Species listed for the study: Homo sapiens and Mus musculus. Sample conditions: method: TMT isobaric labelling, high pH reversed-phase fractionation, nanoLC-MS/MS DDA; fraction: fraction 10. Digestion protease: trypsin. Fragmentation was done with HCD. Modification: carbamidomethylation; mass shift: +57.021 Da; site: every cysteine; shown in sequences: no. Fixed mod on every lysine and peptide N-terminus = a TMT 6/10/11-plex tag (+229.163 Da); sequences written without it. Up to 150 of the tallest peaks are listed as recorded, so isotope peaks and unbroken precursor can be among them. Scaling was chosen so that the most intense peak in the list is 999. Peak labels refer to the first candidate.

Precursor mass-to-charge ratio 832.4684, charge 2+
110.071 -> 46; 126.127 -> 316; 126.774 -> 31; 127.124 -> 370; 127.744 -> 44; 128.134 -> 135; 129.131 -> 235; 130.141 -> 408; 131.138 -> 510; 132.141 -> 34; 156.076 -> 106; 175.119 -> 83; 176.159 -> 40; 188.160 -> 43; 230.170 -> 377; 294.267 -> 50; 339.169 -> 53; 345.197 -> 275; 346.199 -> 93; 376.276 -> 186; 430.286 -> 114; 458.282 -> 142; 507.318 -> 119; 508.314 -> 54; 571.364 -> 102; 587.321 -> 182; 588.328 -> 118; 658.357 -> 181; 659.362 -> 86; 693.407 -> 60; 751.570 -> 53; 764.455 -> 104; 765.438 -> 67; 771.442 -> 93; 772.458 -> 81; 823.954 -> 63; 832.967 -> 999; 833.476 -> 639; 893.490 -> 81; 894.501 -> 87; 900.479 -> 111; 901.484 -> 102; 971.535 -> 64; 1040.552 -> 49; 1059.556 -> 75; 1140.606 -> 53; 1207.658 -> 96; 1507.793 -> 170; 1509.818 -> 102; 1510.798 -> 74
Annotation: 376.276 -> y1 +K, 507.318 -> y2 +M, 693.407 -> y4 +SV, 764.455 -> y5 +A, 893.490 -> y6 +E, 345.197 -> b1 +D, 458.282 -> b2 +I, 587.321 -> b3 +E, 658.357 -> b4 +A, 771.442 -> b5 +I, 900.479 -> b6 +E, 971.535 -> b7 +A, 1040.552 -> b8-H2O, 430.286 -> a2, 823.954 -> parent-NH3²⁺, 230.170 -> intact tag, 126.127 -> reporter, 127.124 -> reporter, 128.134 -> reporter, 129.131 -> reporter, 130.141 -> reporter, 131.138 -> reporter, 132.141 -> reporter 13C, 346.199 -> b1 13C, 588.328 -> b3 13C, 659.362 -> b4 13C, 901.484 -> b6 13C
Matches: {"DIEAIEASVMK": "99%"}
Mods: only the fixed ones | Molecular formula: C67[13C]8H128N14[15N]2O23S | Precursor mass error: -2.7 ppm | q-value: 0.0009 | From protein: Pyruvate dehydrogenase E1 component subunit beta, mitochondrial (Pdhb, Q9D051) | Residues: 275-285 | Neutral mass: 1662.922 Da | Stretches of unproven order: S8-V9